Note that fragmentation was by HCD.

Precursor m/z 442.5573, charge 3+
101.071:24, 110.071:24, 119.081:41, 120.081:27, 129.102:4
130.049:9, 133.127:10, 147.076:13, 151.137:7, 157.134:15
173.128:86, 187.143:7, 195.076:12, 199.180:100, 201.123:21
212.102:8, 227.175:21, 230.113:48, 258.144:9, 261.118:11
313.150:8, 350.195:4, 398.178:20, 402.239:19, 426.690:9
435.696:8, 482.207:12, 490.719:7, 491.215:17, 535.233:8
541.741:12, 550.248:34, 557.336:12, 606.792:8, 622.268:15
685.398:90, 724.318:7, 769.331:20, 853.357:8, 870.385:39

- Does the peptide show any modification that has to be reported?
  No, none to report.

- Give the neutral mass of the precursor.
  1324.650 Da, the result of (m/z minus 1.00728) times 3.

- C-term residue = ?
  Glutamine, Q.

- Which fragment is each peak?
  {"y1 +Q": 147.076, "y2 +N": 261.118, "y3 +H": 398.178, "y4 +H": 535.233, "y5 +S": 622.268, "y6 +F": 769.331, "y7 +T": 870.385, "y7++": 435.696, "y9++ +TQ": 550.248, "y10++ +I": 606.792, "b2 +LI": 227.175, "y1-NH3": 130.049, "y7-NH3": 853.357, "y7-H2O++": 426.690, "y8-H2O++": 490.719, "y8-NH3++": 491.215, "y9-NH3++": 541.741, "a2": 199.180, "internal TQ-H2O": 212.102, "internal TQ": 230.113, "Q immonium": 101.071, "H immonium": 110.071, "F immonium": 120.081}

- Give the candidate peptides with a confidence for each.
  LITQTFSHHNQ (confidence 0.99)